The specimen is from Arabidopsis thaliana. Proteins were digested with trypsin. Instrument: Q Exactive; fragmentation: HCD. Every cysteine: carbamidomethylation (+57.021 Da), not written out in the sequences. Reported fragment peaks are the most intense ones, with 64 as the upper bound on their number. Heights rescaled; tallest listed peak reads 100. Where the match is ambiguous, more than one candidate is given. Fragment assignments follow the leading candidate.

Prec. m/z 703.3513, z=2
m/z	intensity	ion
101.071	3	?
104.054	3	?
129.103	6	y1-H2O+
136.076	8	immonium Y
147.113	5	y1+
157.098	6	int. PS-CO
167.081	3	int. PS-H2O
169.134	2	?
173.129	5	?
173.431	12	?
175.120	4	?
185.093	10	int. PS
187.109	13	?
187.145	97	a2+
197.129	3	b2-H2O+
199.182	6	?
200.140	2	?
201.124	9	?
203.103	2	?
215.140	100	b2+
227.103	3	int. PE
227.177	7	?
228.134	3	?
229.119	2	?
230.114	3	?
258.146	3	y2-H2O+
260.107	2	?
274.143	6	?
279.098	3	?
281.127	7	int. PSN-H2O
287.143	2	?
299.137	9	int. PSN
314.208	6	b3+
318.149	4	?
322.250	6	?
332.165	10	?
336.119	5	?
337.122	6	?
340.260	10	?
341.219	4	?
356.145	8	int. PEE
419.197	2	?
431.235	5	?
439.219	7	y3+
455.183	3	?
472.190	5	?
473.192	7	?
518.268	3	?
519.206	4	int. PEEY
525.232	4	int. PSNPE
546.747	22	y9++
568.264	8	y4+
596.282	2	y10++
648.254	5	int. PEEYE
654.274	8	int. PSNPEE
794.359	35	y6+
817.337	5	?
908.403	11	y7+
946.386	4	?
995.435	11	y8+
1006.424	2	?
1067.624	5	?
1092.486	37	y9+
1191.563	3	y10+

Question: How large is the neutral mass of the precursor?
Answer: Computed: 1404.688 Da. Method: (m/z − 1.00728) × 2.

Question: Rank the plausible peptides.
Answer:
1. TLVPSNPEEYEK - 0.99

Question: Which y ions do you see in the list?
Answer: y1, y3, y4, y6, y7, y8, y9 and y10.

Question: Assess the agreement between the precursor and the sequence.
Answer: The computed m/z is 703.3459; the error is therefore +7.7 ppm.

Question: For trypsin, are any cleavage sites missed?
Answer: Zero.

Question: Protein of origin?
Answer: 3-isopropylmalate dehydratase small subunit 1 (SSU1, Q9ZW85), residues 93 to 104 (other genes whose proteins hold it: 2).